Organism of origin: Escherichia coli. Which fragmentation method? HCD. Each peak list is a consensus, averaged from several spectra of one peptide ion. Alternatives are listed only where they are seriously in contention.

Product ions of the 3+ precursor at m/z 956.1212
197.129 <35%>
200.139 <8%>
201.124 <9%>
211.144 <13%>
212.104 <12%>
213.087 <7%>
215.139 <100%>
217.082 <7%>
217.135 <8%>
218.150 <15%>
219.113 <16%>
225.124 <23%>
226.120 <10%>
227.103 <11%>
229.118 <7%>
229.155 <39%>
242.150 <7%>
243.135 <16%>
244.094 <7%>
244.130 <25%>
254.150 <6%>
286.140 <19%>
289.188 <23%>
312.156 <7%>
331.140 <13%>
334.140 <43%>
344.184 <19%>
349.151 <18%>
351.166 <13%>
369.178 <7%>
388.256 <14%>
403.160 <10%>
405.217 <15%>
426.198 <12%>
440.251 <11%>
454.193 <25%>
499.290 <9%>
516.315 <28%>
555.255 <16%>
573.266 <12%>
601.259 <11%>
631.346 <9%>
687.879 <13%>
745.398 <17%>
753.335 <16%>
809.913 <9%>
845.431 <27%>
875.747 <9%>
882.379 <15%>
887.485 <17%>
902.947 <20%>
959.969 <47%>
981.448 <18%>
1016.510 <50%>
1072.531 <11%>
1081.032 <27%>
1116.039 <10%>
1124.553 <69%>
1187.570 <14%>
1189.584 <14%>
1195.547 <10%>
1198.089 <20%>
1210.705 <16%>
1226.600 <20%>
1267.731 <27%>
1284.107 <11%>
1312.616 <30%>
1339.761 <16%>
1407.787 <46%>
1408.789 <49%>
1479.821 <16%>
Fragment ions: 218.150 y_2 +AK, 289.188 y_3 +A, 388.256 y_4 +V, 516.315 y_5 +Q, 631.346 y_6 +D, 687.879 y_12++, 745.398 y_13++ +D, 809.913 y_14++ +E, 845.431 y_15++ +A, 902.947 y_16++ +D, 959.969 y_17++ +N, 1016.510 y_18++ +L, 1081.032 y_19++ +E, 1124.553 y_20++ +S, 1198.089 y_21++ +F, 1226.600 y_22++ +G, 1284.107 y_23++ +N[+0.9840], 1312.616 y_24++ +G, 243.135 b_2 +EI, 200.139 y_2-H2O, 201.124 y_2-NH3, 499.290 y_5-NH3, 1116.039 y_20-NH3++, 225.124 b_2-H2O, 454.193 b_5-H2O, 601.259 b_6-H2O, 215.139 a_2, 217.082 int SE, 229.118 int LD, 242.150 int VAA, 244.094 int DQ, 286.140 int IGN[+0.9840]
Rank 1: EIGN[+0.9840]GFSELNDAEDQAQRFLDQVAAK - almost certain
Modifications: deamidation on N4
Elemental formula: C122H188N34O46
Matched intensity: 51%
Backbone bonds with an ion: 18 of 25
Order not shown by the fragments: E1-I2, Q15-L20, A25-K26